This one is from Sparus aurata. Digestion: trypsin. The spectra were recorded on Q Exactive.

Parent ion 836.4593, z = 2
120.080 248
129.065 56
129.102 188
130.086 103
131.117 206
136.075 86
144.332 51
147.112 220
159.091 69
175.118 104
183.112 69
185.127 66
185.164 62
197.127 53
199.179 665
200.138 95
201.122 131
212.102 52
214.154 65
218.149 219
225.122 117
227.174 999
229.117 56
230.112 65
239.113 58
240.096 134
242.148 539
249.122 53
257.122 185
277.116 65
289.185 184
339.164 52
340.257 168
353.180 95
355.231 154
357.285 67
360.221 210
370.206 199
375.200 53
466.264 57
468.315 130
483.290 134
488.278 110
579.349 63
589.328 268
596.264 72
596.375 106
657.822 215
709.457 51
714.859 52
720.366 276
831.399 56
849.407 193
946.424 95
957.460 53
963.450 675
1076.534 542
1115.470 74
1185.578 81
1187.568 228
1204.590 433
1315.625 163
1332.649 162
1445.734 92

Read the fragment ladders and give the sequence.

Neutral precursor mass: 1670.904 Da, from m/z 836.4593 at charge 2+.

y ions read from the C-terminal end; the starting point is water plus a proton (19.018):
y1 147.112: +128.094 = K
y2 218.149: +71.037 = A
y3 289.185: +71.036 = A
y4 360.221: +71.036 = A
y5 488.278: +128.057 = Q
y6 589.328: +101.050 = T
y7 720.366: +131.038 = M
y8 849.407: +129.041 = E
y9 963.450: +114.043 = N
y10 1076.534: +113.084 = L/I
y11 1204.590: +128.056 = Q
y12 1332.649: +128.059 = Q
y13 1445.734: +113.085 = L/I
From the last y ion up to MH+: 226.18 = perhaps L/I + L/I

b ladder as read from the N-terminus, with a proton (1.007) as the base:
b2 227.174: +226.167 = perhaps L/I + L/I
b3 340.257: +113.083 = L/I
b4 468.315: +128.058 = Q
b5 596.375: +128.060 = Q
b6 709.457: +113.082 = L/I

Result: [226.167]LQQLNEMTQAAAK, incomplete where a mass is shown. Read L as L or I.

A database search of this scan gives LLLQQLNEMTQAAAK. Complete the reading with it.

226.167 Da is LL, whose residues add up to 226.168.
Total: 1670.903 Da calculated, 1670.904 Da from the precursor.

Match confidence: confident, 99%
Assignments: b2 227.174, y9 963.450, a2 199.179, y10 1076.534, int. LQ 242.148, y11 1204.590, y7 720.366, y6 589.328, y11-NH3 1187.568, y1 147.112, y2 218.149, y12-H2O²⁺ 657.822, y4 360.221, int. LQQ 370.206, y8 849.407, y1-H2O 129.102, int. QQ 257.122, y3 289.185, b3 340.257, y12-NH3 1315.625, y12 1332.649, int. LLQ 355.231, int. LLQQ 483.290, y2-NH3 201.122, b4 468.315, y5 488.278, b5 596.375, y1-NH3 130.086, y9-NH3 946.424, y2-H2O 200.138, y13 1445.734, int. TQ 230.112, int. LQ-CO 214.154, b5-NH3 579.349, y8-H2O 831.399, y13-NH3²⁺ 714.859, int. TQ-H2O 212.102, b6 709.457